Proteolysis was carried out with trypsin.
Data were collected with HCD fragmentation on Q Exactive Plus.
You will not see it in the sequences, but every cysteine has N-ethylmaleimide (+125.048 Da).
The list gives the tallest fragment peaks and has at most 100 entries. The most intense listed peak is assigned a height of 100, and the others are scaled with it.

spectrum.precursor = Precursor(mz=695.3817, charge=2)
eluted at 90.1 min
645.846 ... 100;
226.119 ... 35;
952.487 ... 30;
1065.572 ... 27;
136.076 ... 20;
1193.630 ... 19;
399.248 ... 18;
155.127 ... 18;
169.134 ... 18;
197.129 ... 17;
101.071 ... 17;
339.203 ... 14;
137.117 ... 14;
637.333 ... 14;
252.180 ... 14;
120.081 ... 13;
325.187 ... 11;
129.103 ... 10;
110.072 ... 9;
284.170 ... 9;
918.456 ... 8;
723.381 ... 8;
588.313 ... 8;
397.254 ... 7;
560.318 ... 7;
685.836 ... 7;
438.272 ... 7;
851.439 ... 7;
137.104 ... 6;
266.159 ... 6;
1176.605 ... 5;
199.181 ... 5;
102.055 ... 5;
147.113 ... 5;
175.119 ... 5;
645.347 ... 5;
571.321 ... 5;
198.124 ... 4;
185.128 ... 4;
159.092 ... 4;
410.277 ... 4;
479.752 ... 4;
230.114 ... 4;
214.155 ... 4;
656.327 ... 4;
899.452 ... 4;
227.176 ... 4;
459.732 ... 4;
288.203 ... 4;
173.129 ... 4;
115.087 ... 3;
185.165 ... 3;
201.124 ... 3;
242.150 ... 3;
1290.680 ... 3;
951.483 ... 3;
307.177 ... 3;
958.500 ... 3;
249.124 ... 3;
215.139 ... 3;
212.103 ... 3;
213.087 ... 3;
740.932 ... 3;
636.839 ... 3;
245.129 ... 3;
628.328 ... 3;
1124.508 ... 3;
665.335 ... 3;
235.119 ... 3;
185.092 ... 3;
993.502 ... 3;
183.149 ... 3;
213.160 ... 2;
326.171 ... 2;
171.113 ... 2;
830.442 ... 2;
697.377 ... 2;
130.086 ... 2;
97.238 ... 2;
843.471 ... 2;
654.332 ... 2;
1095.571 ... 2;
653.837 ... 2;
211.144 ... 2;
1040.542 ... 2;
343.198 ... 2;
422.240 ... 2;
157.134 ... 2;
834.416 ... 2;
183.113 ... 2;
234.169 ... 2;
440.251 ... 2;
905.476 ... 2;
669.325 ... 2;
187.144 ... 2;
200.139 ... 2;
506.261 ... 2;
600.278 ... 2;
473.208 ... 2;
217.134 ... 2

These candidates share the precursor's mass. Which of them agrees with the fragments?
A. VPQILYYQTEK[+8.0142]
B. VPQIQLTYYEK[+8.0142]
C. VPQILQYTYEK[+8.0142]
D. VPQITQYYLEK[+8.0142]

VPQITQYYLEK[+8.0142], option D. b and y ions matched to peaks: 10 for A, 10 for B, 10 for C and 16 for D.

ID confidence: 99%
Peak annotations: Imm-Q = 101.071, Imm-E = 102.055, Imm-Y = 136.076, y1-H2O = 137.117, y1 = 155.127, a2 = 169.134, internal IT-CO = 187.144, b2 = 197.129, internal PQ-CO = 198.124, internal TQ-H2O = 212.103, internal QI-CO = 214.155, internal IT = 215.139, internal PQ = 226.119, internal TQ = 230.114, internal QI = 242.150, y2-H2O = 266.159, y2 = 284.170, b3-H2O = 307.177, b3 = 325.187, internal PQI = 339.203, internal QIT = 343.198, y3 = 397.254, a4 = 410.277, b4 = 438.272, internal PQIT = 440.251, internal ITQY = 506.261, y4 = 560.318, y9-H2O^2+ = 588.313, y10-H2O^2+ = 636.839, y10-NH3^2+ = 637.333, y10^2+ = 645.846, y5 = 723.381, b7 = 830.442, y6-NH3 = 834.416, y6 = 851.439, y7 = 952.487, b8 = 993.502, y8 = 1065.572, y9-NH3 = 1176.605, y9 = 1193.630, y10 = 1290.680